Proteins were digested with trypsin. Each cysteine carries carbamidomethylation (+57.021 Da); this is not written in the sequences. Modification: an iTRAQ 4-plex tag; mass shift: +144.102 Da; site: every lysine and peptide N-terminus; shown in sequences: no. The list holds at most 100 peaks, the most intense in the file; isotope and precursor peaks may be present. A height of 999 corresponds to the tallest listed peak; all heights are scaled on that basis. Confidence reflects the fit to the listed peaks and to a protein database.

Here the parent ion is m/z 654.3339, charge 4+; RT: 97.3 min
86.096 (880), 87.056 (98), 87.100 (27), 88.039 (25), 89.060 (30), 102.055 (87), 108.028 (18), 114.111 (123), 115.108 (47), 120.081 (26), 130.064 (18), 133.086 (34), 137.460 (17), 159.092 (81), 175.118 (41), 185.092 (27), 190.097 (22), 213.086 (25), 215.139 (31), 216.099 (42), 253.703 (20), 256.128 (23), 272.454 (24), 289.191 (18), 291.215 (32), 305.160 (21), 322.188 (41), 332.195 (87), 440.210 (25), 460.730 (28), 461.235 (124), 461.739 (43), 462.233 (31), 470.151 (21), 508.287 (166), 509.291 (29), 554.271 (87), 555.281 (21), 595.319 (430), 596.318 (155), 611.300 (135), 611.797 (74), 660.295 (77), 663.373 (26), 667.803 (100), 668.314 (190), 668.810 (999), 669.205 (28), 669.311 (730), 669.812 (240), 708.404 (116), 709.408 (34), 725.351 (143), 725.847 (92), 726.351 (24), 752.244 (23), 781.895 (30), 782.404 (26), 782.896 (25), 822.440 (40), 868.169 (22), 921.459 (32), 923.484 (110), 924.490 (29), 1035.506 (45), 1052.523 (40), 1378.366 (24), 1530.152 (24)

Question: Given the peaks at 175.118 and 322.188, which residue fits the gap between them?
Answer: Gap 147.070: phenylalanine (F), residue mass 147.068.

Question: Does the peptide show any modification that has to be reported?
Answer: No, nothing to report.

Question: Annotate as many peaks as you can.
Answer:
- 175.118: y1
- 322.188: y2
- 508.287: y4
- 595.319: y5
- 708.404: y6
- 822.440: y7
- 923.484: y8
- 1052.523: y9
- 663.373: b3
- 332.195: b3++
- 921.459: b5
- 461.235: b5++
- 554.271: b6++
- 611.300: b7++
- 668.810: b8++
- 725.351: b9++
- 781.895: b10++
- 305.160: y2-NH3
- 1035.506: y9-NH3
- 660.295: b8-NH3++
- 216.099: int(TN)
- 86.096: imm. L/I
- 87.056: imm. N
- 88.039: imm. D
- 102.055: imm. E
- 120.081: imm. F
- 159.092: imm. W
- 114.111: reporter
- 115.108: reporter
- 87.100: imm. L/I M+1
- 461.739: b5++ M+1
- 509.291: y4 M+1
- 596.318: y5 M+1
- 611.797: b7++ M+1
- 669.311: b8++ M+1
- 669.812: b8++ M+2
- 709.408: y6 M+1
- 725.847: b9++ M+1
- 726.351: b9++ M+2
- 782.404: b10++ M+1
- 924.490: y8 M+1

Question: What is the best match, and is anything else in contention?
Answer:
#1 MKDEEWNDIIETNLSSVFR | very strong, 99%

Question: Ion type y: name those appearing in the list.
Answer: y1, y2, y4, y5, y6, y7, y8 and y9.